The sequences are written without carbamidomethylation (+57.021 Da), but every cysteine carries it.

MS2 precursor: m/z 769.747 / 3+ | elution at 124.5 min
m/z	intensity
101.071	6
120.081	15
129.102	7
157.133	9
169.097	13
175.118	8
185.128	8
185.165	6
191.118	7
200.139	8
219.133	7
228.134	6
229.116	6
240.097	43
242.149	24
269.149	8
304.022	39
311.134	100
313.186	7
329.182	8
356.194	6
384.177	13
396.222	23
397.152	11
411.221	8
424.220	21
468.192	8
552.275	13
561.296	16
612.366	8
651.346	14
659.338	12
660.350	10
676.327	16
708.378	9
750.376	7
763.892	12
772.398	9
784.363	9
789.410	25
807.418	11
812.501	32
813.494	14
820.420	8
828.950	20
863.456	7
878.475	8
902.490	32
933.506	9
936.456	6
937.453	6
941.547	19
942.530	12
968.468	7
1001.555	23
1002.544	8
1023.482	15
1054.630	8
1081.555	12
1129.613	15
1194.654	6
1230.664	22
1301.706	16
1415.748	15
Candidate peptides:
1) (pyro)-QQALQVLQNATQVLLDEKER (confidence 99%)
Share of listed intensity explained: 62%
Backbone bonds with an ion: 17 of 19
Residues the ladder does not order: Q1-Q2, E17-K18
Fragment matches:
* 175.118 = y1 +R
* 561.296 = y4 +EKE
* 676.327 = y5 +D
* 789.410 = y6 +L
* 902.490 = y7 +L
* 1001.555 = y8 +V
* 1129.613 = y9 +Q
* 1230.664 = y10 +T
* 1301.706 = y11 +A
* 1415.748 = y12 +N
* 708.378 = y12++
* 772.398 = y13++ +Q
* 828.950 = y14++ +L
* 878.475 = y15++ +V
* 240.097 = b2 +(pyro)-QQ
* 311.134 = b3 +A
* 424.220 = b4 +L
* 552.275 = b5 +Q
* 651.346 = b6 +V
* 1002.544 = b18++
* 763.892 = y13-NH3++
* 820.420 = y14-NH3++
* 933.506 = y16-H2O++
* 396.222 = a4
* 157.133 = int AL-CO
* 185.128 = int AL
* 200.139 = int QV-CO
* 228.134 = int QV
* 229.116 = int LD
* 242.149 = int LQ
* 313.186 = int QAL
* 329.182 = int TQV
* 356.194 = int LQN
* 101.071 = imm(Q)

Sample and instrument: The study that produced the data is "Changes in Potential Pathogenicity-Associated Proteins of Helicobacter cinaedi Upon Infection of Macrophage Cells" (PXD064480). Organism of origin: Helicobacter cinaedi CCUG 18818 = ATCC BAA-847. Sample conditions: strain: ATCC BAA-847. For digestion, trypsin was used. MS used: Q Exactive HF.